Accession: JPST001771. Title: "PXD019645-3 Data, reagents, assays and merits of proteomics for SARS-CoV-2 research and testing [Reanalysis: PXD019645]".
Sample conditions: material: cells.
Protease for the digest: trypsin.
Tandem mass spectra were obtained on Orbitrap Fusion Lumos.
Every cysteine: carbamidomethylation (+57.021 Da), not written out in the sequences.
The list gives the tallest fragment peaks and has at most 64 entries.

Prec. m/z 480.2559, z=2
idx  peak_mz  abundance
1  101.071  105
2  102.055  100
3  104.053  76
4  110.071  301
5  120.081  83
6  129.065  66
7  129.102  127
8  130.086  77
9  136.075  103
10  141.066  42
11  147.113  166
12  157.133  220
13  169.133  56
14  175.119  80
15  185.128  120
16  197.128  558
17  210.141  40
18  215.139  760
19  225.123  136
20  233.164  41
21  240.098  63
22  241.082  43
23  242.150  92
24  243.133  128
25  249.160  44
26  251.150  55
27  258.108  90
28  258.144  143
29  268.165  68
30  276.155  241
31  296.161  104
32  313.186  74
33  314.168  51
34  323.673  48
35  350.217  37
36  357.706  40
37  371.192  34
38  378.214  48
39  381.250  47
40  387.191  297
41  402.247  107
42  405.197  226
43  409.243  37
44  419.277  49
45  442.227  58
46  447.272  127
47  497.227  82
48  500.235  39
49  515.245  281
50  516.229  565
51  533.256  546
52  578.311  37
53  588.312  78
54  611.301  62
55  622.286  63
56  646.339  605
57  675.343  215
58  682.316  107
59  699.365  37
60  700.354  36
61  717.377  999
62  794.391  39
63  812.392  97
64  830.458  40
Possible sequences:
1. ELALQEEK (almost certain)
Molecular formula: C41H70N10O16; Calculated monoisotopic mass: 958.4971 Da; Error: +0.1 ppm
Fragment annotation: y1 (147.113), y2 (276.155), y3 (405.197), y4 (533.256), y5 (646.339), y5 2+ (323.673), y6 (717.377), y7 (830.458), b2 (243.133), b3 (314.168), y1-H2O (129.102), y1-NH3 (130.086), y2-H2O (258.144), y3-H2O (387.191), y4-H2O (515.245), y4-NH3 (516.229), y6-H2O (699.365), y6-NH3 (700.354), b2-H2O (225.123), b3-H2O (296.161), b4-H2O (409.243), a1 (102.055), a2 (215.139), internal LA-CO (157.133), internal LA (185.128), internal QE-H2O (240.098), internal LQ (242.150), internal QE (258.108), internal ALQ (313.186), internal LQE (371.192), internal ALQE (442.227), internal LQEE (500.235), imm(Q) (101.071)